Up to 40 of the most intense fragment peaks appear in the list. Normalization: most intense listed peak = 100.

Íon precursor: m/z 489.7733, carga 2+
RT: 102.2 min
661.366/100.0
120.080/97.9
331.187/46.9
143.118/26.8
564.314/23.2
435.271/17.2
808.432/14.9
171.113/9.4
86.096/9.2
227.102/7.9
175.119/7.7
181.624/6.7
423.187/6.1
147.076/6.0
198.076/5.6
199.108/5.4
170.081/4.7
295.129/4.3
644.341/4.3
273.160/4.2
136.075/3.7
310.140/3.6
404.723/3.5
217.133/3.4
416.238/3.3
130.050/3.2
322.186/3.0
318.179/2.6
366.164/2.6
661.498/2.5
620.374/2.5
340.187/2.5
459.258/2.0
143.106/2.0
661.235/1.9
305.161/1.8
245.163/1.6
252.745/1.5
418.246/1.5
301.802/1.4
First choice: GLFPELFR
Confidence in the match: 99%
Close rivals: none
PTMs: none
Formula: C48H71N11O11
Calculated mass: 977.5335 Da
Mass error: -1.4 ppm
Explained intensity: 84%
Observed mass: 977.532 Da
Peak assignments:
| m/z | ion |
|---|---|
| 86.10 | immonium L/I |
| 120.08 | immonium F |
| 143.12 | a2 |
| 171.11 | b2 |
| 175.12 | y1 |
| 199.11 | internal PE-CO |
| 227.10 | internal PE |
| 305.16 | y2-NH3 |
| 318.18 | b3 |
| 322.19 | y2 |
| 331.19 | y5++ |
| 340.19 | internal PEL |
| 404.72 | y6++ |
| 418.25 | y3-NH3 |
| 435.27 | y3 |
| 564.31 | y4 |
| 644.34 | y5-NH3 |
| 661.37 | y5 |
| 808.43 | y6 |

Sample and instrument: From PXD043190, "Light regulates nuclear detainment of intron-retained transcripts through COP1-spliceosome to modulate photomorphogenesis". Sample organism: Arabidopsis thaliana. The sample: genotype: DCS1 overexpression (YFP tag); treatment: immunoprecipitation bait DCS1 (YFP tag). Peptides were produced with trypsin as the protease. The fragmentation method was HCD, and the measurements were made on Orbitrap Fusion.